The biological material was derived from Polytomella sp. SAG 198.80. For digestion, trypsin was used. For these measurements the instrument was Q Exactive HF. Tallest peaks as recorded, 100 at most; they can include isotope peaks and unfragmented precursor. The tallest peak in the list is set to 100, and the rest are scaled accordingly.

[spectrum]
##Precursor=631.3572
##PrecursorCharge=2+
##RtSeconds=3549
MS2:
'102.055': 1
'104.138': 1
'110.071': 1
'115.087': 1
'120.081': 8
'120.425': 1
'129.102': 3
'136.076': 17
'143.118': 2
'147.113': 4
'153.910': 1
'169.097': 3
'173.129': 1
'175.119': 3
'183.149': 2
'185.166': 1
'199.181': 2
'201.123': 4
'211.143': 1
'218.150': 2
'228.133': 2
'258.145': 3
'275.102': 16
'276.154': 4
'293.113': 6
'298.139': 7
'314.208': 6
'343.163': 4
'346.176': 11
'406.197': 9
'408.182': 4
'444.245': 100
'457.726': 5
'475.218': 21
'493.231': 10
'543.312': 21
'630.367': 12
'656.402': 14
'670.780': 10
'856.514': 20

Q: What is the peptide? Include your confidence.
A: (ac)-SYLSLLVPAEK, 0.99

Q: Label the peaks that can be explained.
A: 102.055 a1, 129.102 y1-H2O, 136.076 immonium Y, 147.113 y1, 169.097 internal PA, 173.129 internal LS-CO, 201.123 internal LS, 258.145 y2-H2O, 275.102 b2-H2O, 276.154 y2, 293.113 b2, 298.139 internal PAE, 314.208 internal LSL, 406.197 b3, 444.245 y4, 475.218 b4-H2O, 493.231 b4, 543.312 y5, 656.402 y6, 856.514 y8